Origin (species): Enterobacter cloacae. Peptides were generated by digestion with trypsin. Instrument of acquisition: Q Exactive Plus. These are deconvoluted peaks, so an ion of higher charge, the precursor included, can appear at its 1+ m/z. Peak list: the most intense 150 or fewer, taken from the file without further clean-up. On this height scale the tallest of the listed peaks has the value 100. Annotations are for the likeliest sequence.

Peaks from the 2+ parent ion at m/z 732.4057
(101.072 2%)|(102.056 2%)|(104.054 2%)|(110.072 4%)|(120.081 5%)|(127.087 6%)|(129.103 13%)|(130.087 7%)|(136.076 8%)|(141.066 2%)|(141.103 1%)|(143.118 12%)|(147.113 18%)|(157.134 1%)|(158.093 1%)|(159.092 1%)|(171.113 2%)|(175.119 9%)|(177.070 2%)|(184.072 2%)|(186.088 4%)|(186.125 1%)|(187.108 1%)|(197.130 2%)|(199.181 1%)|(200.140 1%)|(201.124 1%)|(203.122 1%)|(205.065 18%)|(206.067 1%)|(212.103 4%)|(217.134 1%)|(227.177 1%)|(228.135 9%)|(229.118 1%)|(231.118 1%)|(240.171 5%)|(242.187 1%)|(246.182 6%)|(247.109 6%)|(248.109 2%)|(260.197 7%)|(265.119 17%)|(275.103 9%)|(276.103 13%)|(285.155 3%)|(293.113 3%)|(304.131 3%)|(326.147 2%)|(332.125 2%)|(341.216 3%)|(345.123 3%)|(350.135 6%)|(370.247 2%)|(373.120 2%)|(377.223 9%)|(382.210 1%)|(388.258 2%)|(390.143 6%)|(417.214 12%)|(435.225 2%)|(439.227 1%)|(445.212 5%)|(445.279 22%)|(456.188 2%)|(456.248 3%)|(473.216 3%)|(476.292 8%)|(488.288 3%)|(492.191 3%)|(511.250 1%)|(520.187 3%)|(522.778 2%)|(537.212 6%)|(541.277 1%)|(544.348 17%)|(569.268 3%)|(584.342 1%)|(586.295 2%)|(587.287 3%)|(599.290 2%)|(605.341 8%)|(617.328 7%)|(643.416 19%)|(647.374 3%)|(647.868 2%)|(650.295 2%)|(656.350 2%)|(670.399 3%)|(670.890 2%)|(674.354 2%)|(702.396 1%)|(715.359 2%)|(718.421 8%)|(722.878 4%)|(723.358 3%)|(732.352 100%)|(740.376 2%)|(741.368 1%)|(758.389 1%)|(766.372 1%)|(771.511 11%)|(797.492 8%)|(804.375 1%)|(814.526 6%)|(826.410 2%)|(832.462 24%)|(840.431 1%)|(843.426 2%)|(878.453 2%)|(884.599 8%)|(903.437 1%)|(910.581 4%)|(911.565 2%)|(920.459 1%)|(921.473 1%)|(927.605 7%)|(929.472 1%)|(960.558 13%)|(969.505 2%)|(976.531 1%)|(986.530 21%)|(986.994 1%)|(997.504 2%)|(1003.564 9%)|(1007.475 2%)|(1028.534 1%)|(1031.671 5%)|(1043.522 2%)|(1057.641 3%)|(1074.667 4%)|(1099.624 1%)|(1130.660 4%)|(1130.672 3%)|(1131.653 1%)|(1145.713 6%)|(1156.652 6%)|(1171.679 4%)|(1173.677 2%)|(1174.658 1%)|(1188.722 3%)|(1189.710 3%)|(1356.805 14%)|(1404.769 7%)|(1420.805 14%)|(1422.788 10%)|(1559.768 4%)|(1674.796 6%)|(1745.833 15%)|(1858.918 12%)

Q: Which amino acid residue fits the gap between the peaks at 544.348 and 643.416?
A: Taking the difference yields 99.068, in agreement with valine (V), residue mass 99.068.

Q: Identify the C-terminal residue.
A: That is lysine (K).

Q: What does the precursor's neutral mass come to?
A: Evaluating 2 × (m/z − 1.00728) gives 1462.797 Da.

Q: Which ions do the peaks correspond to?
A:
y1+ 147.113
y2+ 260.197
y3+ 388.258
y4+ 445.279
y5+ 544.348
y6+ 643.416
y7+ 814.526
y8+ 927.605
y9+ 1074.667
y10+ 1188.722
b2+ 205.065
b3+ 276.103
b4+ 390.143
b5+ 537.212
b6+ 650.295
b8+ 920.459
y1-H2O+ 129.103
y1-NH3+ 130.087
y2-H2O+ 242.187
y3-H2O+ 370.247
y7-NH3+ 797.492
y8-NH3+ 910.581
y9-NH3+ 1057.641
y10-NH3+ 1171.679
b2-CH4SO+ 141.066
b3-CH4SO+ 212.103
b4-CH4SO+ 326.147
b4-NH3+ 373.120
b5-CH4SO+ 473.216
b5-NH3+ 520.187
b7-NH3+ 804.375
b8-NH3+ 903.437
a2+ 177.070
a3+ 248.109
internal-VGQ 285.155
immonium Q 101.072
immonium M 104.054
immonium F 120.081
b2+ isotope 206.067

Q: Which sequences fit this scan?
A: M(+15.99)GANFLK(+43.01)VVGQIK
Assignment confidence: 0.90

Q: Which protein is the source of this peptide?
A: Elongation factor G (fusA, A0AB37VBH5), residues 147 to 159 (shared; other genes: 2).

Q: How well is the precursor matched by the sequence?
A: +0.2 ppm, based on a calculated m/z of 732.4056.

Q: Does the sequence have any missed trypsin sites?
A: It has none.

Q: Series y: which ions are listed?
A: y1, y2, y3, y4, y5, y6, y7, y8, y9 and y10.